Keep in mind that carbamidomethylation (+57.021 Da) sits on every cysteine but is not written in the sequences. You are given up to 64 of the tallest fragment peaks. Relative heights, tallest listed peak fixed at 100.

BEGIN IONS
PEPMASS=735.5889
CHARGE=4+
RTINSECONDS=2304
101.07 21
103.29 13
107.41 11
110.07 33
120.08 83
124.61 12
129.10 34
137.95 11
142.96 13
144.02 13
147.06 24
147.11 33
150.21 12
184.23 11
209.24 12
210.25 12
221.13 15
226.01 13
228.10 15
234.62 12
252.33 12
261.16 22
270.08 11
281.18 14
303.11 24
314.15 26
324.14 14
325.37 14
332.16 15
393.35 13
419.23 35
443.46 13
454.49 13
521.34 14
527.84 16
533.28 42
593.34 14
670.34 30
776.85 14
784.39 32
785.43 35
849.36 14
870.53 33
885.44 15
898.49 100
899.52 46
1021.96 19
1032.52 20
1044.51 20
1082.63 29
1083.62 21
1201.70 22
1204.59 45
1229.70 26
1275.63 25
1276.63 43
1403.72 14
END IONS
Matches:
  GSTFHRVIPSFM(ox)CQAGDFTNHNGTGGK (60%)
Precursor neutral mass: 2938.326 Da
Marked peaks: 147.11 -> y1, 261.16 -> y3, 419.23 -> y5, 898.49 -> b8, 129.10 -> y1-H2O, 228.10 -> b3-H2O, 533.28 -> b10-NH3++, 332.16 -> internal PSF, 101.07 -> immonium Q, 110.07 -> immonium H, 120.08 -> immonium F

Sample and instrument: The sample under study is from Homo sapiens. The digesting enzyme was trypsin. The method of fragmentation was HCD.